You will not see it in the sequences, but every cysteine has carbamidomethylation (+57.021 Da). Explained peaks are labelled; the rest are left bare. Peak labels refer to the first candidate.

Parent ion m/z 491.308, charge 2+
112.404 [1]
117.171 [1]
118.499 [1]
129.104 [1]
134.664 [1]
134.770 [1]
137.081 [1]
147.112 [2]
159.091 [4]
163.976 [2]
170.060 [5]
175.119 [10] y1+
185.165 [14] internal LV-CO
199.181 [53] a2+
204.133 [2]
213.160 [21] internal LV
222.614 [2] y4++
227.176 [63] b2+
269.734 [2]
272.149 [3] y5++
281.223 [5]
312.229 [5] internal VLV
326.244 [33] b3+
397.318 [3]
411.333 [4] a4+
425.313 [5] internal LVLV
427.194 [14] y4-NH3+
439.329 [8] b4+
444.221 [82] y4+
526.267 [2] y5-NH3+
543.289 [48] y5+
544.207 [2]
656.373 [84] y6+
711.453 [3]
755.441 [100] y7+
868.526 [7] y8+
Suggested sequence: LLVLVPGDR
Confidence in the match: confident, 99%
Mods: none; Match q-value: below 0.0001; Organism: Ferrimicrobium acidiphilum; Precursor neutral mass: 980.601 Da

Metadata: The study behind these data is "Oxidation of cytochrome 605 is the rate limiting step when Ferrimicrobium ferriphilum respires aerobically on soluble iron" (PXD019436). The sample derives from Ferrimicrobium acidiphilum DSM 19497. Experimental condition: strain: DSM 19497; material: cells. Cleavage enzyme: trypsin. Spectra were acquired by HCD fragmentation; the instrument was Orbitrap Fusion.